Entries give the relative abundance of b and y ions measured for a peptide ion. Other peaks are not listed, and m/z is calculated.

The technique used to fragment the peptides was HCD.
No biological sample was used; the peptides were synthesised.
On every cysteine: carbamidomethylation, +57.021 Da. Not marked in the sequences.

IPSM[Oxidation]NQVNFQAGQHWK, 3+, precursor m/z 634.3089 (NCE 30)
#1 147.113,18 <y1>
#2 211.144,7 <b2>
#3 328.169,7 <y5^2+>
#4 333.192,24 <y2>
#5 363.688,11 <y6^2+>
#6 427.717,6 <y7^2+>
#7 470.251,18 <y3>
#8 501.251,16 <y8^2+>
#9 558.273,12 <y9^2+>
#10 559.254,9 <b5>
#11 607.807,3 <y10^2+>
#12 655.331,48 <y5>
#13 687.313,50 <b6>
#14 726.368,100 <y6>
#15 728.858,10 <y12^2+>
#16 784.867,7 <b14^2+>
#17 786.381,30 <b7>
#18 802.375,3 <y13^2+>
#19 845.891,17 <y14^2+>
#20 854.427,34 <y7>
#21 894.418,20 <y15^2+>
#22 900.424,53 <b8>
#23 1001.495,26 <y8>
#24 1047.493,12 <b9>
#25 1115.538,25 <y9>
#26 1214.607,3 <y10>

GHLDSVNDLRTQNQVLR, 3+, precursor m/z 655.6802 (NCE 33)
#1 175.119,23 <y1>
#2 195.088,81 <b2>
#3 308.172,17 <b3>
#4 423.199,5 <b4>
#5 510.231,4 <b5>
#6 564.336,90 <y9^2+>
#7 609.299,4 <b6>
#8 678.871,6 <y11^2+>
#9 728.405,7 <y12^2+>
#10 757.432,4 <y6>
#11 771.921,49 <y13^2+>
#12 829.434,73 <y14^2+>
#13 838.369,6 <b8>
#14 858.479,6 <y7>
#15 885.977,100 <y15^2+>

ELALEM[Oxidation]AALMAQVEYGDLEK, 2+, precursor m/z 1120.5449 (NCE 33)
#1 147.113,15 <y1>
#2 243.134,72 <b2>
#3 276.155,13 <y2>
#4 314.171,100 <b3>
#5 389.239,21 <y3>
#6 427.255,17 <b4>
#7 504.266,23 <y4>
#8 556.298,11 <b5>
#9 561.288,65 <y5>
#10 703.333,14 <b6>
#11 724.351,87 <y6>
#12 774.370,20 <b7>
#13 845.407,32 <b8>
#14 853.394,73 <y7>
#15 952.462,57 <y8>
#16 958.491,14 <b9>
#17 1080.521,40 <y9>
#18 1151.558,100 <y10>
#19 1282.598,82 <y11>
#20 1395.682,62 <y12>
#21 1466.720,40 <y13>
#22 1537.757,27 <y14>

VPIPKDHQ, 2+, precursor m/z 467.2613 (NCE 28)
#1 147.076,8 <y1>
#2 197.128,40 <b2>
#3 284.135,5 <y2>
#4 310.213,6 <b3>
#5 312.659,6 <y5^2+>
#6 369.201,6 <y6^2+>
#7 417.727,48 <y7^2+>
#8 624.310,100 <y5>
#9 650.387,3 <b6>
#10 737.394,15 <y6>
#11 787.446,5 <b7>
#12 834.447,12 <y7>

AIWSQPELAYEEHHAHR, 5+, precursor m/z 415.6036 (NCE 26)
#1 175.119,22 <y1>
#2 185.128,29 <b2>
#3 192.111,1 <y3^2+>
#4 260.641,9 <y4^2+>
#5 312.178,16 <y2>
#6 329.170,22 <y5^2+>
#7 360.165,10 <y8^3+>
#8 371.208,12 <b3>
#9 383.215,32 <y3>
#10 383.844,8 <y9^3+>
#11 393.691,20 <y6^2+>
#12 421.539,2 <y10^3+>
#13 458.213,43 <y7^2+>
#14 496.904,33 <y12^3+>
#15 520.274,41 <y4>
#16 539.744,100 <y8^2+>
#17 575.263,96 <y9^2+>
#18 586.298,3 <b5>
#19 631.805,51 <y10^2+>
#20 657.333,16 <y5>
#21 696.326,17 <y11^2+>
#22 744.853,3 <y12^2+>
#23 786.375,11 <y6>
#24 915.418,8 <y7>
#25 1078.481,4 <y8>
#26 1149.518,2 <y9>

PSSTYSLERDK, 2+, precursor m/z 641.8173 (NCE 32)
#1 147.113,29 <y1>
#2 185.092,65 <b2>
#3 262.140,18 <y2>
#4 272.124,18 <b3>
#5 373.172,15 <b4>
#6 418.241,21 <y3>
#7 455.735,9 <y7^2+>
#8 506.259,9 <y8^2+>
#9 511.251,6 <b9^2+>
#10 536.235,6 <b5>
#11 547.283,18 <y4>
#12 549.775,35 <y9^2+>
#13 568.765,15 <b10^2+>
#14 593.291,41 <y10^2+>
#15 660.367,32 <y5>
#16 747.400,100 <y6>
#17 865.394,6 <b8>
#18 910.463,76 <y7>
#19 1011.511,44 <y8>
#20 1021.495,9 <b9>
#21 1098.543,85 <y9>
#22 1136.522,9 <b10>
#23 1185.575,88 <y10>

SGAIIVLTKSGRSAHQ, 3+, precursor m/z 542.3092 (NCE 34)
#1 145.061,55 <b2>
#2 147.076,27 <y1>
#3 216.098,100 <b3>
#4 284.135,12 <y2>
#5 329.182,43 <b4>
#6 355.172,1 <y3>
#7 371.683,2 <y7^2+>
#8 435.731,17 <y8^2+>
#9 442.204,2 <y4>
#10 442.266,8 <b5>
#11 486.254,44 <y9^2+>
#12 541.334,3 <b6>
#13 542.797,71 <y10^2+>
#14 592.331,94 <y11^2+>
#15 598.306,2 <y5>
#16 648.873,95 <y12^2+>
#17 655.327,12 <y6>
#18 705.415,23 <y13^2+>
#19 739.926,1 <b15^2+>
#20 740.933,9 <y14^2+>
#21 742.359,39 <y7>
#22 769.444,7 <y15^2+>
#23 870.454,19 <y8>
#24 971.502,27 <y9>
#25 1084.586,16 <y10>
#26 1183.654,5 <y11>

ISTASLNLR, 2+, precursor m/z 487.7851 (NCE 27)
#1 175.119,4 <y1>
#2 201.123,36 <b2>
#3 288.203,3 <y2>
#4 301.685,1 <y5^2+>
#5 302.171,3 <b3>
#6 373.208,2 <b4>
#7 387.727,8 <y7^2+>
#8 402.246,14 <y3>
#9 431.243,2 <y8^2+>
#10 460.240,1 <b5>
#11 515.330,18 <y4>
#12 602.362,78 <y5>
#13 673.399,56 <y6>
#14 774.447,100 <y7>
#15 861.479,86 <y8>

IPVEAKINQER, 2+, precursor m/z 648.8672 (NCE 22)
#1 175.119,9 <y1>
#2 211.144,9 <b2>
#3 310.213,7 <b3>
#4 432.220,9 <y3>
#5 439.255,9 <b4>
#6 494.265,7 <y8^2+>
#7 510.292,10 <b5>
#8 543.799,16 <y9^2+>
#9 546.263,10 <y4>
#10 592.325,100 <y10^2+>
#11 638.387,9 <b6>
#12 659.347,18 <y5>
#13 751.471,3 <b7>
#14 787.442,10 <y6>
#15 858.479,16 <y7>
#16 987.522,10 <y8>
#17 1086.590,10 <y9>
#18 1122.615,3 <b10>